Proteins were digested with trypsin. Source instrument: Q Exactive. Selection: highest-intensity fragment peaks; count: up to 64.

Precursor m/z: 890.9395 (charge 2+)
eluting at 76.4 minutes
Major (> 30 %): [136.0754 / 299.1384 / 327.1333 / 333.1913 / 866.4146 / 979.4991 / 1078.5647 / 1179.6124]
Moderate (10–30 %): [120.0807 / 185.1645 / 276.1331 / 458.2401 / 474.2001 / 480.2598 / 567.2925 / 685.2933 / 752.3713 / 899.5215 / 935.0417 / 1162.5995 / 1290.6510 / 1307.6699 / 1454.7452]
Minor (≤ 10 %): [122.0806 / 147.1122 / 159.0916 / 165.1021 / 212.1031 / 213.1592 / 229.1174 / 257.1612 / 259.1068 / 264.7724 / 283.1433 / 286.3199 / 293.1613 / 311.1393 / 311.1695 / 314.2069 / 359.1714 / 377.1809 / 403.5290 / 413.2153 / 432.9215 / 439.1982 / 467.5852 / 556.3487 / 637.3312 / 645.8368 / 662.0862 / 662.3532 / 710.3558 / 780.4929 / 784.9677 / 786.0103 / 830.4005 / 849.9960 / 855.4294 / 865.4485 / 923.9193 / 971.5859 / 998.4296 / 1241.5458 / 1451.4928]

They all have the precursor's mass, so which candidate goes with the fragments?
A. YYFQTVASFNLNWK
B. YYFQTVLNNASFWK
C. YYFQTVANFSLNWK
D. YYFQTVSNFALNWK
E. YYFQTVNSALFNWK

YYFQTVLNNASFWK, labeled B. The b and y ions that match come to 9 for A, 13 for B, 9 for C, 9 for D and 10 for E.

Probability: 0.99
Matched peaks: imm F 120.08; imm Y 136.08; y1 147.11; imm W 159.09; internal VL-CO 185.16; internal VL 213.16; internal FQ 276.13; internal YF-CO 283.14; a2 299.14; internal YF 311.14; internal TVL 314.21; b2 327.13; y2 333.19; internal FQT-H2O 359.17; internal FQT 377.18; internal LNNA 413.22; internal YFQ 439.20; b3 474.20; y3 480.26; y4 567.29; b5-H2O 685.29; y6 752.37; y7 866.41; y8 979.50; y9 1078.56; y10 1179.61; y11-NH3 1290.65; y11 1307.67; y12 1454.75